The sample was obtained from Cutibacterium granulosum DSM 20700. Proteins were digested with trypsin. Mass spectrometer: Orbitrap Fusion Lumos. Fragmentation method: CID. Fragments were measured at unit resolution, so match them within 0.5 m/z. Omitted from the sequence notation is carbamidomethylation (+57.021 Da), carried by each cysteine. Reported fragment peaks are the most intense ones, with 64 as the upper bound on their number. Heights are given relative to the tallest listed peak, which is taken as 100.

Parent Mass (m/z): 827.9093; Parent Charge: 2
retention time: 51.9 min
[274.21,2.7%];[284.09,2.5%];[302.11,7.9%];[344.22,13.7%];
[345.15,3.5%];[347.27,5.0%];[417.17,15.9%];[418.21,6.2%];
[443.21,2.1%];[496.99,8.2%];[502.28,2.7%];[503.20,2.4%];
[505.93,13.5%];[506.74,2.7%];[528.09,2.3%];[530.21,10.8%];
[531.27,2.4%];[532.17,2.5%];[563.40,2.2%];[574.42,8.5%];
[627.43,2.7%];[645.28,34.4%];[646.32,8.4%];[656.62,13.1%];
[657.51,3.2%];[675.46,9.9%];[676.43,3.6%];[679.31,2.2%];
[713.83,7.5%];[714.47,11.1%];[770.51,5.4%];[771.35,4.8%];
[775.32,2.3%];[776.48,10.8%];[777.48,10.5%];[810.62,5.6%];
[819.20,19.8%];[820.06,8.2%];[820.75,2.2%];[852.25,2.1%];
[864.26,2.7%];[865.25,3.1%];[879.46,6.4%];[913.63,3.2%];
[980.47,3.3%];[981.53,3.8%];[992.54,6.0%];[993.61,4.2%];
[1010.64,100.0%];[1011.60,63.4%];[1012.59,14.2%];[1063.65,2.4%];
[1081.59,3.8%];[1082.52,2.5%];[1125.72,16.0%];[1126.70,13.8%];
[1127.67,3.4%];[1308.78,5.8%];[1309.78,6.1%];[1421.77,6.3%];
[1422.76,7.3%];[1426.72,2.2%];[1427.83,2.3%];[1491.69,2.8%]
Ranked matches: {"DIDWDPHTTGGIISK": 0.99}
Mods: none
Formula: C73H111N19O25
Calculated monoisotopic mass: 1653.7999 Da
Mass error: +2.5 ppm
Intensity explained: 72%
Bond coverage: 11 of 14
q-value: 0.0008
Neutral mass: 1653.804 Da
Cleavage: one end was not made by the enzyme
Order not fixed by the main ion series: G10-I12, S14-K15
Peaks accounted for: 344.22 b3, 347.27 y3, 496.99 y10-H2O 2+, 502.28 a4, 505.93 y10 2+, 530.21 b4, 531.27 b4 13C, 563.40 y11 2+, 574.42 y6, 627.43 b5-H2O, 645.28 b5, 646.32 b5 13C, 656.62 y12 2+, 675.46 y7, 676.43 y7 13C, 770.51 y14 2+, 776.48 y8, 819.20 prec-H2O 2+, 879.46 b7, 913.63 y9, 980.47 b8, 992.54 y10-H2O, 1010.64 y10, 1011.60 y10 13C, 1063.65 b9-H2O, 1081.59 b9, 1082.52 b9 13C, 1125.72 y11, 1126.70 y11 13C, 1308.78 b12, 1421.77 b13, 1426.72 y13, 1427.83 y13 13C